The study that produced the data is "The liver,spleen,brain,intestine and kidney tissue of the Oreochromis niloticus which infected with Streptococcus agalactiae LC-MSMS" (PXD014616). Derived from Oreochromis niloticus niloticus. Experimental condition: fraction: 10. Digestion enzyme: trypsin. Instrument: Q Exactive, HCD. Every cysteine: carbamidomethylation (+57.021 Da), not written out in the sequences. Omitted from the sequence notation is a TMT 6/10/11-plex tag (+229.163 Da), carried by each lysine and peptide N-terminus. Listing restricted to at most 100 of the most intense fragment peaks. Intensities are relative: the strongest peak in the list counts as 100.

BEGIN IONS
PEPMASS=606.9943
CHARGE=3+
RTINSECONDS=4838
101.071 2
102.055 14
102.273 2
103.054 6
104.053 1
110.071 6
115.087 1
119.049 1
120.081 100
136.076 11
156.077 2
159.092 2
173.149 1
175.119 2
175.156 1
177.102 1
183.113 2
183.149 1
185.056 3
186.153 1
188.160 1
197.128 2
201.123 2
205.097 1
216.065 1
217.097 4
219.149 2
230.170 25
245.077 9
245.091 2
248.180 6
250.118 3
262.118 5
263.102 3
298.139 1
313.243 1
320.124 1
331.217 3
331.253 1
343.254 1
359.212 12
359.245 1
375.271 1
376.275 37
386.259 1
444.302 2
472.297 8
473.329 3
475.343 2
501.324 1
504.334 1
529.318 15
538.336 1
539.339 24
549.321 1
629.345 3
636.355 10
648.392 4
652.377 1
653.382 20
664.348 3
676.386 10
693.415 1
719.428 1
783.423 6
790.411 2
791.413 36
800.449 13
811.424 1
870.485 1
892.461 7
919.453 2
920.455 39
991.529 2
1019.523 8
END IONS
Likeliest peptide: ELGFDEVFNYK
Confidence in the match: confident
Other possibilities: none found
Mods: only the fixed ones; Molecular formula: C80[13C]8H129N15[15N]2O24; Calculated monoisotopic mass: 1817.9605 Da; Neutral mass: 1817.961 Da
Annotated peaks: 376.28 is y1; 539.34 is y2; 653.38 is y3; 800.45 is y4; 359.21 is b1; 472.30 is b2; 529.32 is b3; 676.39 is b4; 791.41 is b5; 920.46 is b6; 1019.52 is b7; 359.25 is y1-NH3; 636.36 is y3-NH3; 783.42 is y4-NH3; 331.22 is a1; 444.30 is a2; 501.32 is a3; 648.39 is a4; 892.46 is a6; 991.53 is a7; 177.10 is GF-CO internal; 205.10 is GF internal; 245.08 is DE internal; 262.12 is FN internal; 263.10 is FD internal; 320.12 is GFD internal; 102.06 is imm(E); 120.08 is imm(F); 136.08 is imm(Y); 230.17 is cleaved tag